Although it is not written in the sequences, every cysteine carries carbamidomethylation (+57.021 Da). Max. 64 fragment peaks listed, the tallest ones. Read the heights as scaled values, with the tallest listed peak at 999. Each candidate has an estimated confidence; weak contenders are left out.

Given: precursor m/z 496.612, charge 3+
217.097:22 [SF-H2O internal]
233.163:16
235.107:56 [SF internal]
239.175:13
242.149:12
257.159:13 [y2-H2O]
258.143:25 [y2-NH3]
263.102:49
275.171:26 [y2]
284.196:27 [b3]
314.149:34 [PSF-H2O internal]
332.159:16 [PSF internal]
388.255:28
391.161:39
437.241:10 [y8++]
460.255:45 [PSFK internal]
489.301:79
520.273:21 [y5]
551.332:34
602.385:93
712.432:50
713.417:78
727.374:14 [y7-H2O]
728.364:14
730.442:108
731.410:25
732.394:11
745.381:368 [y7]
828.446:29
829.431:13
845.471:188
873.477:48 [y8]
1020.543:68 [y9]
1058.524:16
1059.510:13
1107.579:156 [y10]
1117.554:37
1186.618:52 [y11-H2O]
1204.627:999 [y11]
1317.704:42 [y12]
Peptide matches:
1) GIIPSFKPQGSTQK (prob. 99%)
Share of listed intensity explained: 68%
Cleavages seen: 8 of 13
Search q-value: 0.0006
Protein match: SH2 domain-containing protein (GSPATT00016879001, A0DHH5)
Location: 351-364
Measured neutral mass: 1486.814 Da

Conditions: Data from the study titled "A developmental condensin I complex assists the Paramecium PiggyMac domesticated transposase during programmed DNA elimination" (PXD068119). Sample species: Paramecium tetraurelia. The study asks how the Paramecium PiggyMac (Pgm) domesticated transposase and its PgmL partners are targeted during programmed DNA elimination. Proximity labelling proteomes of Pgm and PgmL4a revealed condensin I subunits, and immunoprecipitations of a developmental condensin tested its physical links to the cleavage machinery. Digested with trypsin. Acquired on timsTOF Pro 2.